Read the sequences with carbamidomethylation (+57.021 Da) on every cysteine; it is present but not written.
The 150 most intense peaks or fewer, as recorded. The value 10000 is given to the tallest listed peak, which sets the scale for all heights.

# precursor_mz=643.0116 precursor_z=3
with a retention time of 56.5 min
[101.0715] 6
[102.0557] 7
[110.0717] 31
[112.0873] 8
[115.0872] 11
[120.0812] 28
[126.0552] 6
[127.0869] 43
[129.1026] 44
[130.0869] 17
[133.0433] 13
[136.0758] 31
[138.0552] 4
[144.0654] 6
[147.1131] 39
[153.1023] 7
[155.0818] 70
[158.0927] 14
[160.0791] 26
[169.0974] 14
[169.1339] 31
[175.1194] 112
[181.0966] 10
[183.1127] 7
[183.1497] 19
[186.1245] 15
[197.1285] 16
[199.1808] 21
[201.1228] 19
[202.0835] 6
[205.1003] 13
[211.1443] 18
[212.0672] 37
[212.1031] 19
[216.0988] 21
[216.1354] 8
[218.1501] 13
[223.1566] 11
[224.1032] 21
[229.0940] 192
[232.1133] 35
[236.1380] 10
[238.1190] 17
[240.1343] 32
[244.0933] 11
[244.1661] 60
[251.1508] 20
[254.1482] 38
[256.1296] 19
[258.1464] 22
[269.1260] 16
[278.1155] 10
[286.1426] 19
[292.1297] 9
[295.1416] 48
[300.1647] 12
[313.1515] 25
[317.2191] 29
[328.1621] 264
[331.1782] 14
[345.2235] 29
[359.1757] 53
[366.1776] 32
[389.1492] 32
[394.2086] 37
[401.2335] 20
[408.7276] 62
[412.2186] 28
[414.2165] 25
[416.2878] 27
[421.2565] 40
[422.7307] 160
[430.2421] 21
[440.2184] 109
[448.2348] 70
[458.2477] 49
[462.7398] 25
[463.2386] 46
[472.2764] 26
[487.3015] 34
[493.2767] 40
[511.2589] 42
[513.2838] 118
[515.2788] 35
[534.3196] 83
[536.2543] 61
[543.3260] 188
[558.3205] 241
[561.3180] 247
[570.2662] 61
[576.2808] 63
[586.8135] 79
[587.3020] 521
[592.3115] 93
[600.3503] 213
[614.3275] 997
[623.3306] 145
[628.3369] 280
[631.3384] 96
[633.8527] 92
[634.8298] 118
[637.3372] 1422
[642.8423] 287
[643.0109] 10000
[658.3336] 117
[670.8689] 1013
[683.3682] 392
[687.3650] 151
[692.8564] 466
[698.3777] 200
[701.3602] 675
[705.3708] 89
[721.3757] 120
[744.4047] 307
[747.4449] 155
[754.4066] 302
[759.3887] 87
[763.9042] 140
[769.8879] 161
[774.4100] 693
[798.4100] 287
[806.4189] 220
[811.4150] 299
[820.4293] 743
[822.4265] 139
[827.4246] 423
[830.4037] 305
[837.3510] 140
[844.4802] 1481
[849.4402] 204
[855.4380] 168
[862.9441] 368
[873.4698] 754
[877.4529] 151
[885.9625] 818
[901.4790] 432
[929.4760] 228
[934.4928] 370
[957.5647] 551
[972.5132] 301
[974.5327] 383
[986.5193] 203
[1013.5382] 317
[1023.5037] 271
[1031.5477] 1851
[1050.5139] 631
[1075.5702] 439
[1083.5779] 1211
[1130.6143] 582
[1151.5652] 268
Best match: RMLGETRPLESNPGTLR (secure, 99%)
Modified residues: none | Calculated mass: 1926.0105 Da | Precursor error: +1.3 ppm | Backbone bonds with an ion: 11 of 16 | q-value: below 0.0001 | Protein match: Nucleoside diphosphate kinase (BN1205_050530, B9Q287) | Protein positions: 91-107 | Order taken from the database: M2-L3, T6-R7, L9-E10, S11-N12, P13-G14
Peak assignments:
175.1194 → y(1)
543.3260 → y(5)
744.4047 → y(7)
986.5193 → y(9)
1083.5779 → y(10)
670.8689 → y(12) 2+
763.9042 → y(14) 2+
885.9625 → y(16) 2+
401.2335 → b(3)
201.1228 → b(3) 2+
458.2477 → b(4)
587.3020 → b(5)
422.7307 → b(7) 2+
592.3115 → b(10) 2+
692.8564 → b(12) 2+
769.8879 → b(14) 2+
820.4293 → b(15) 2+
158.0927 → y(1)-NH3
186.1245 → y(3)-H2O 2+
855.4380 → y(8)-H2O
877.4529 → y(16)-NH3 2+
570.2662 → b(5)-NH3
827.4246 → b(7)-NH3
414.2165 → b(7)-NH3 2+
462.7398 → b(8)-NH3 2+
811.4150 → b(15)-H2O 2+
637.3372 → precursor-NH3 3+
643.0109 → precursor 3+
238.1190 → internal-PGT-H2O
256.1296 → internal-PGT
269.1260 → internal-NPG
102.0557 → imm. E
112.0873 → imm. R-NH3
Probably mixed in: GPVGTVSEAQLAR [z=2] - b(2) 155.0818, b(3) 254.1482, b(5) 412.2186, y(4) 487.3015, y(7) 774.4100, y(9) 974.5327, y(10) 1031.5477, y(11) 1130.6143

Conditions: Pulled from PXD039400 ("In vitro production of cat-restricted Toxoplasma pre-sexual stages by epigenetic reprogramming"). The study's record names Homo sapiens and Toxoplasma gondii RH. Sample conditions: strain: RH AP2XII-1 mAID / AP2XI-2 mAID; material: infected human foreskin fibroblast cells; genotype: AP2XII-1 and AP2XI-2 conditional double knockdown (auxin-inducible degron); treatment: indole-3-acetic acid (AP2 depletion); time: 48 h; medium: DMEM with 10% fetal bovine serum. Proteolysis: trypsin. Mass spectrometer: Q Exactive HF.